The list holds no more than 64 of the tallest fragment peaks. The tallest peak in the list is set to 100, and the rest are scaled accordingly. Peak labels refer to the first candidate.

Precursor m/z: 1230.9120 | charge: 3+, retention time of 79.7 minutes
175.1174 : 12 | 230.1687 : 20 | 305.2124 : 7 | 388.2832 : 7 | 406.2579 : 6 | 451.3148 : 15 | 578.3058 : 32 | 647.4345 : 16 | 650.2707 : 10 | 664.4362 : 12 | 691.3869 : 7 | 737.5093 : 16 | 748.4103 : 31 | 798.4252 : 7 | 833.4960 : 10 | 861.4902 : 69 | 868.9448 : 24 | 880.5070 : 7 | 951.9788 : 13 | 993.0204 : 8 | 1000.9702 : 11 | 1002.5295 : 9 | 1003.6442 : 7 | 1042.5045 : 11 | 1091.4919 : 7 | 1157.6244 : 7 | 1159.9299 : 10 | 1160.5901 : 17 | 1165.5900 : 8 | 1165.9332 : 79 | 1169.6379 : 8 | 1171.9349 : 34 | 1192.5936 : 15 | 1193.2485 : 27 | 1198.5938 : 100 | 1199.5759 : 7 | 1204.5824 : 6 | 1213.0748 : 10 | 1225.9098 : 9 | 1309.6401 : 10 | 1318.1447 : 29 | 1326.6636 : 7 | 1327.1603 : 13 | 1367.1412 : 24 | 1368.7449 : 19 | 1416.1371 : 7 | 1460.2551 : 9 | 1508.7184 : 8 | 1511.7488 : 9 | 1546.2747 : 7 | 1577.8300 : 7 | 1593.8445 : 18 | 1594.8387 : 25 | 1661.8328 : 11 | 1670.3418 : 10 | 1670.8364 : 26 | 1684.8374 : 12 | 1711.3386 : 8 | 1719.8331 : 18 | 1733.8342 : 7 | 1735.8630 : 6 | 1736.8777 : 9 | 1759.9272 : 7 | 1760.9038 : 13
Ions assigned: y1 +R = 175.1174, y3 +GK[+304.2071] = 664.4362, y5 +SE = 880.5070, y7 +YN = 1157.6244, y11 = 1593.8445, b1 +[+304.2071]-T = 406.2579, b3 +GD = 578.3058, b4 +L = 691.3869, b5 +G = 748.4103, b6 +I = 861.4902, b9 +PPN = 1169.6379, y13-H3PO4 = 1759.9272, b14-H3PO4 = 1735.8630, a6 = 833.4960, internal PPNPED = 650.2707, cleaved tag = 305.2124, y11 M+1 = 1594.8387, b14-H3PO4 M+1 = 1736.8777
Likeliest peptide: [+304.2071]-TGDLGIPPNPEDRS[+79.9663]PS[+79.9663]PEPIYNSEGK[+304.2071]R
Probability correct: 0.99
PTMs: a TMTpro tag on the N-terminus, phosphorylation on S14, phosphorylation on S16 and a TMTpro tag on K26
Calculated monoisotopic mass: 3689.7625 Da
Mass error: -13.1 ppm
Share of listed intensity explained: 28%
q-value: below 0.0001
Order not fixed by the main ion series: G2-D3, P7-N9, P10-S16, P17-I20, Y21-N22, S23-E24, G25-K26

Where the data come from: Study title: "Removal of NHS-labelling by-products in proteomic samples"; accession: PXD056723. Organisms in this study: Homo sapiens and Bos taurus. The digestion used trypsin. Instrument: Orbitrap Ascend, HCD.